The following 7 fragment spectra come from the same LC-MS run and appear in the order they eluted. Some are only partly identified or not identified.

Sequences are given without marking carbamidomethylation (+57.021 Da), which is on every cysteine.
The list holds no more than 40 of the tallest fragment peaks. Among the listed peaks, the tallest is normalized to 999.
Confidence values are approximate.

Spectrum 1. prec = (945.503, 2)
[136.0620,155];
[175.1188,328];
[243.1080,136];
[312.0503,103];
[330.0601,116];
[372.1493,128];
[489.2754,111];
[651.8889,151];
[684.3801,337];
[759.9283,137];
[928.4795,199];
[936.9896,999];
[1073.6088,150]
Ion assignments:
936.9896 p-17^2
684.3801 y6
175.1188 y1
651.8889 y11^2
1073.6088 y9-17
759.9283 y13^2
243.1080 b2
372.1493 b3
489.2754 y8^2
Leading candidate: NQESELVIHRPNGQIR, 0.90
Mods: none
Measured neutral mass: 1888.991 Da

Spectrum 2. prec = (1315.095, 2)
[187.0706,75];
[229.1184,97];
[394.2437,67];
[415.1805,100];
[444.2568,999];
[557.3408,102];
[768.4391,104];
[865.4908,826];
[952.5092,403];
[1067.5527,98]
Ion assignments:
444.2568 y4
865.4908 y8
952.5092 y9
768.4391 y7
557.3408 y5
415.1805 b4
1067.5527 y10
229.1184 b2
187.0706 int. GE
Leading candidate: DLGEVSGESCQASNQDSPPNIPTAR, 0.90
Mods: only the fixed ones
Species: Klebsiella pneumoniae
Measured neutral mass: 2628.175 Da

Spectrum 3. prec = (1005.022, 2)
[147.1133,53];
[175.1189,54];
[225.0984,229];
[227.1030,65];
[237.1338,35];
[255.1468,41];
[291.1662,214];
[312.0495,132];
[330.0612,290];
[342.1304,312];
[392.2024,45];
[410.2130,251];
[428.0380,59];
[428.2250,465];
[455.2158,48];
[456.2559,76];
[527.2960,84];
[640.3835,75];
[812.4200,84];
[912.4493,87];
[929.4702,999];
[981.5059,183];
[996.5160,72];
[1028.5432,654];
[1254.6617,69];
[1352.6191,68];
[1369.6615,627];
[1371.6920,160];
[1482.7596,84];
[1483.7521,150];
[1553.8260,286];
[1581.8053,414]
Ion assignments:
929.4702 b9
1028.5432 b10
1369.6615 b13
428.2250 y4
1581.8053 b15
342.1304 int. PED
1553.8260 a15
410.2130 y4-18
225.0984 int. HS
291.1662 y3
981.5059 y9
1483.7521 b14+i
912.4493 b9-17
527.2960 y5
1482.7596 b14
456.2559 b4
640.3835 y6
996.5160 p-17^2
1352.6191 b13-17
227.1030 int. PE
147.1133 y1
455.2158 int. PEDI
237.1338 int. VH
Leading candidate: RGIEGTSLDVPEDIVHSGK, 0.90
Mods: none
Species: Klebsiella pneumoniae
Measured neutral mass: 2008.029 Da

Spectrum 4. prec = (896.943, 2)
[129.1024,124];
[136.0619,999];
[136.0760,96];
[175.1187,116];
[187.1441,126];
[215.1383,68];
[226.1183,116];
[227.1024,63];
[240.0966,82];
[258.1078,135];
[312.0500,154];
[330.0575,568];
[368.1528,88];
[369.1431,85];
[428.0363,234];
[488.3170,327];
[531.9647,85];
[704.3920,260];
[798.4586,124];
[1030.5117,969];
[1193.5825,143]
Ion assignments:
1030.5117 y9
488.3170 y4
704.3920 y6
1193.5825 y10
258.1078 int. QE
187.1441 a2
175.1187 y1
136.0760 Imm-Y
240.0966 int. QE-18
215.1383 b2
Leading candidate: TLQEQYPNDTDLLSR, 0.90
Mods: none
Measured neutral mass: 1791.871 Da

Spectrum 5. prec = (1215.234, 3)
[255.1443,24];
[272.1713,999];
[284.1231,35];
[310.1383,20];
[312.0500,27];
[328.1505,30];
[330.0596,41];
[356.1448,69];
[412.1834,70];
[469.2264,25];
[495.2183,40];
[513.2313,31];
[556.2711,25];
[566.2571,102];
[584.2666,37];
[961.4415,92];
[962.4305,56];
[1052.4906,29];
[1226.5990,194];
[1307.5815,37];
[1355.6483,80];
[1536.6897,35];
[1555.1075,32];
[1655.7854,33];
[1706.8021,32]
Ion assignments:
272.1713 y2
1226.5990 y11
566.2571 b6-18
1355.6483 y12
412.1834 int. PEGQ
356.1448 int. PEE
495.2183 b5-18
584.2666 b6
284.1231 int. PEG
513.2313 b5
328.1505 b3
1052.4906 b10
469.2264 int. PEEI
556.2711 y10-18^2
255.1443 y2-17
310.1383 b3-18
Leading candidate: TPEGQAPEEIITEQHDDVEAVEPEVSAEQVDPR, 0.60
Measured neutral mass: 3642.680 Da

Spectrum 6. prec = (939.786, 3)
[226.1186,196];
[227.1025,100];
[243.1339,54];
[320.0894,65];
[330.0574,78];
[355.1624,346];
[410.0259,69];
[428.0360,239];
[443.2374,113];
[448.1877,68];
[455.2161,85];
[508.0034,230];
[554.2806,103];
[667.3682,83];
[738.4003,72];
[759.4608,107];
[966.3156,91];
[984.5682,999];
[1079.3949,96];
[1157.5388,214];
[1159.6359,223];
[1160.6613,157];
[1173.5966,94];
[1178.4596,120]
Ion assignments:
984.5682 y9
355.1624 int. PEQ
1178.4596 b9
759.4608 y7
1079.3949 b8
966.3156 b7
Leading candidate: ECSHYCELVSTPEQIPQVLAVAMR, 0.60
Measured neutral mass: 2816.336 Da

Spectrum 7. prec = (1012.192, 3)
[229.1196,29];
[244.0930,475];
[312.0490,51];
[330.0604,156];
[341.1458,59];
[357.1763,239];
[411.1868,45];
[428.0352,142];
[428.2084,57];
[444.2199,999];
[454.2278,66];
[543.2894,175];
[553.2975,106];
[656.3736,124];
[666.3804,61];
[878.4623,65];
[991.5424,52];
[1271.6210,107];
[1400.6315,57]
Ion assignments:
444.2199 y4
244.0930 b2
357.1763 b3
543.2894 y5
656.3736 y6
1271.6210 y12
553.2975 int. PGGELV
454.2278 int. PGGEL
341.1458 int. PGGE
411.1868 b4-17
229.1196 int. VE
Leading candidate: DQLAPGGELVLETLVVEGDENTVLVPGDR, 0.90
Mods: none
Species: Klebsiella pneumoniae
Measured neutral mass: 3033.554 Da

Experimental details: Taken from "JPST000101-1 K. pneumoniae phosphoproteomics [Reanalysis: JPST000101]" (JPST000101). Sample from Klebsiella pneumoniae. Phosphoproteomics of bacteria using a phosphopeptide enrichment protocol designed to identify over 1000 phosphopeptides from a single bacterial sample, used to define serine/threonine phosphorylation motifs. Digest: trypsin. MS/MS acquired on TripleTOF 5600.